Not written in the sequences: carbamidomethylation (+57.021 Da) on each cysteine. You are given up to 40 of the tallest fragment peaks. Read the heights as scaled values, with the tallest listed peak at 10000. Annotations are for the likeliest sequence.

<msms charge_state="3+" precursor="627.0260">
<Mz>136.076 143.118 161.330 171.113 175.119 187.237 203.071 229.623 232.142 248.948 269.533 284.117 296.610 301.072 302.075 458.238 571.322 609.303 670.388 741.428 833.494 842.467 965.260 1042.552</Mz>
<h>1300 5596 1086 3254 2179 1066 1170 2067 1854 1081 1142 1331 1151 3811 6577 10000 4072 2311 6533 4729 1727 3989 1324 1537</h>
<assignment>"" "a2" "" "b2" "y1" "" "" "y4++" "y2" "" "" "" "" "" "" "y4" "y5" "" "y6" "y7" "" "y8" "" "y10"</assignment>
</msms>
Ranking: {"AVGGAGLVIVEATAVLPEGR": 0.90}
Theoretical neutral mass: 1878.0575 Da
Precursor error: -0.7 ppm
Explained intensity: 65%
Bonds covered: 9 of 19

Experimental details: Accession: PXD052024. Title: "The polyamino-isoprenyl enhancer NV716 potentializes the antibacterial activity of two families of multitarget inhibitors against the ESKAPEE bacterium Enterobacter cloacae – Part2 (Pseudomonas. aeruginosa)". Organism of origin: Pseudomonas aeruginosa BWHPSA046. Enzyme used for proteolysis: trypsin. Run on Q Exactive Plus. These are deconvoluted peaks, so an ion of higher charge, the precursor included, can appear at its 1+ m/z.